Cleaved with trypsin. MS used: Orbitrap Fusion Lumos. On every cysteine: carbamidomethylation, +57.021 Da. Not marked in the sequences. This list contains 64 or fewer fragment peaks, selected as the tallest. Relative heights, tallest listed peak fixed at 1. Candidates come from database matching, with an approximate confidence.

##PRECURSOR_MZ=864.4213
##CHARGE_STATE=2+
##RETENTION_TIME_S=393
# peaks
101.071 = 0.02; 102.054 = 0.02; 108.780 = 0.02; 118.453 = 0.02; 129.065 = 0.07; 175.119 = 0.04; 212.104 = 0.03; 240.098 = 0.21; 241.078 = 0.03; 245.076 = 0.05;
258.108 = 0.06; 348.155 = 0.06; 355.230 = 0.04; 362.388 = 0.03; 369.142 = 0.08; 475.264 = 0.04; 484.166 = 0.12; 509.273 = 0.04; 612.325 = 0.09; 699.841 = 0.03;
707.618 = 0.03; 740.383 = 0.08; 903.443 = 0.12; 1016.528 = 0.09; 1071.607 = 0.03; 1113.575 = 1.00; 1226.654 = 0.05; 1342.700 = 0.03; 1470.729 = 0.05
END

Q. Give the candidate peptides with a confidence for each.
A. EQEDLPLYQHQATR
Certainty: 99%
Alternative assignments: -

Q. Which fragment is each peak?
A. imm(Q) at 101.071; a1 at 102.054; y1 at 175.119; b2-H2O at 240.098; b2-NH3 at 241.078; internal ED at 245.076; b2 at 258.108; b3-H2O at 369.142; y4 at 475.264; b4-H2O at 484.166; y5 at 612.325; y6 at 740.383; y7 at 903.443; y8 at 1016.528; y9 at 1113.575; y10 at 1226.654; y12 at 1470.729